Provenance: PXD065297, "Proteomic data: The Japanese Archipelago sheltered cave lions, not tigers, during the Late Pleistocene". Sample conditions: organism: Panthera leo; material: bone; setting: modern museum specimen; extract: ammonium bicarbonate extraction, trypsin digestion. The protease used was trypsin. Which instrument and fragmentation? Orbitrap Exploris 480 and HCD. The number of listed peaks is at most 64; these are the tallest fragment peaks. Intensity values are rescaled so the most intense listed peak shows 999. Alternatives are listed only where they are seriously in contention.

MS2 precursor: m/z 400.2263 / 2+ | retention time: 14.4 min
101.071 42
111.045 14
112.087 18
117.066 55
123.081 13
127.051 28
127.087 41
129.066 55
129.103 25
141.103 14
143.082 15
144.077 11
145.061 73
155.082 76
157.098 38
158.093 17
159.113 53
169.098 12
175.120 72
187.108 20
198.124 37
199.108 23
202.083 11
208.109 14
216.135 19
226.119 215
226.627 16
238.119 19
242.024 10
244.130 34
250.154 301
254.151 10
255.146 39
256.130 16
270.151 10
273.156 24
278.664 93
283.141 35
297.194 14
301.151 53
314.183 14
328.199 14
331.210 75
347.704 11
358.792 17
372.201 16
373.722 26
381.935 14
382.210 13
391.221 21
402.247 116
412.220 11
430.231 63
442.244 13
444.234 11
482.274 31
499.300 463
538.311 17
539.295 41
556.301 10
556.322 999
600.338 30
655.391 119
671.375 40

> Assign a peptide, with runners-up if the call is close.
GSVGPAGVR [0.99]

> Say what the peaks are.
556.322 y6+
499.300 y5+
250.154 y5++
226.119 b3-H2O+
655.391 y7+
402.247 y4+
278.664 y6++
155.082 int GP
331.210 y3+
145.061 b2+
175.120 y1+
117.066 a2+
129.066 int AG
301.151 b4+
159.113 int SV-CO
101.071 int AG-CO
539.295 y6-NH3+
127.087 int GP-CO
157.098 int VG
283.141 b4-H2O+
244.130 b3+
482.274 y5-NH3+
127.051 b2-H2O+
129.103 int VG-CO
273.156 a4+
391.221 precursor-H2O++
187.108 int SV
216.135 a3+
112.087 R-NH3 immonium
158.093 y1-NH3+
328.199 y7++
314.183 y3-NH3+
141.103 int PA-CO
169.098 int PA
254.151 int VGP
270.151 y6-NH3++

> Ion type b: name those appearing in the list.
b2, b3 and b4.

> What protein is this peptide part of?
Collagen type I alpha 2 chain (COL1A2, A0A8C8XMR9, Panthera leo), residues 1073 to 1081; it is shared, with other genes numbering 1.